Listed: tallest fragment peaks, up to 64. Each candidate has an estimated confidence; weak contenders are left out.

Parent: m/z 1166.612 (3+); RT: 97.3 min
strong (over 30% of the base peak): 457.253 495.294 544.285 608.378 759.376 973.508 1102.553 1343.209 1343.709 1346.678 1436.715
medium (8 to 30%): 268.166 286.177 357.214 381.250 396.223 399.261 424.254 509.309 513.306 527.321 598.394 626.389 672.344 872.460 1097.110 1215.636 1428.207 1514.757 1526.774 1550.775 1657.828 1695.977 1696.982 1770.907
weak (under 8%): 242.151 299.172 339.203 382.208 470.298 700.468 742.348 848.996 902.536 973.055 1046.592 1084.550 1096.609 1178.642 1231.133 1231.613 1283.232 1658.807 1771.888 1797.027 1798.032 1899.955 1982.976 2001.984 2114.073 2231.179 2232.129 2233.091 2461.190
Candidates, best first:
1) AITIAGVPQSVTE(-h2o)CVKQICLVM(ox)LETLSQSPQGR (20%)
2) AITIAGVPQSVT(-h2o)ECVKQICLVM(ox)LETLSQSPQGR (15%)
The doubt is over which residue is modified.
Observed mass: 3496.814 Da
Marked peaks, assuming the first: [(457.253, "y4+"), (544.285, "y5+ +S"), (672.344, "y6+ +Q"), (759.376, "y7+ +S"), (872.460, "y8+ +L"), (973.508, "y9+ +T"), (1102.553, "y10+ +E"), (1215.636, "y11+ +L"), (1436.715, "y26++"), (1514.757, "y28++ +GV"), (286.177, "b3+ +AIT"), (399.261, "b4+ +I"), (470.298, "b5+ +A"), (527.321, "b6+ +G"), (626.389, "b7+ +V"), (742.348, "y7-NH3+"), (1084.550, "y10-H2O+"), (2232.129, "y20-NH3+"), (1428.207, "y26-NH3++"), (268.166, "b3-H2O+"), (381.250, "b4-H2O+"), (509.309, "b6-H2O+"), (608.378, "b7-H2O+"), (598.394, "a7+"), (242.151, "int(QI)"), (382.208, "int(GVPQ)")]

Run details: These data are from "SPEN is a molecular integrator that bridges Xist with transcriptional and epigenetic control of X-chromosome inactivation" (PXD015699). Biological source: Mus musculus. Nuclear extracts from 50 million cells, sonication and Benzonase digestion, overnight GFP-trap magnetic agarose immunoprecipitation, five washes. Experimental condition: material: nuclear extract; extract: GFP-trap immunoprecipitate. The sample was digested using trypsin. Instrument = Q Exactive HF-X; fragmentation = HCD.